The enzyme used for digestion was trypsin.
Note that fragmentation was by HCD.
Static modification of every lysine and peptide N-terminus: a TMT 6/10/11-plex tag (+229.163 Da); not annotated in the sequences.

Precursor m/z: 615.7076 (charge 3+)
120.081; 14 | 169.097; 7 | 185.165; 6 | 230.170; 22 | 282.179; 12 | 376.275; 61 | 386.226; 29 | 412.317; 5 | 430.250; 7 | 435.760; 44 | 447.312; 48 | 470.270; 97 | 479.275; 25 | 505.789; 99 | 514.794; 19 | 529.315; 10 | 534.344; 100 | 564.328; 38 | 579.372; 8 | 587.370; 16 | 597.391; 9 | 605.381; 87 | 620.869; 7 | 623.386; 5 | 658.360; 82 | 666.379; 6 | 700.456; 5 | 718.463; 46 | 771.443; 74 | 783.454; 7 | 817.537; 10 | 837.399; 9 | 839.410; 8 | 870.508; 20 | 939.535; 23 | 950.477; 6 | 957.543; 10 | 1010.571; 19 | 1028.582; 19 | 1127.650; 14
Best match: EAVEIVSAVLASAK 90%
PTMs: only the fixed ones | Elemental formula: C77[13C]8H147N17[15N]2O25 | Calculated monoisotopic mass: 1844.1025 Da | Error: -0.8 ppm | Share of listed intensity explained: 59% | Precursor neutral mass: 1844.101 Da
Annotated peaks:
y1 376.28
y2 447.31
y3 534.34
y4 605.38
y5 718.46
y6 817.54
b2 430.25
b3 529.32
b4 658.36
b5 771.44
b6 870.51
b7 957.54
b8 1028.58
b9 1127.65
y4-H2O 587.37
y5-H2O 700.46
b7-H2O 939.54
b8-H2O 1010.57
cleaved tag 230.17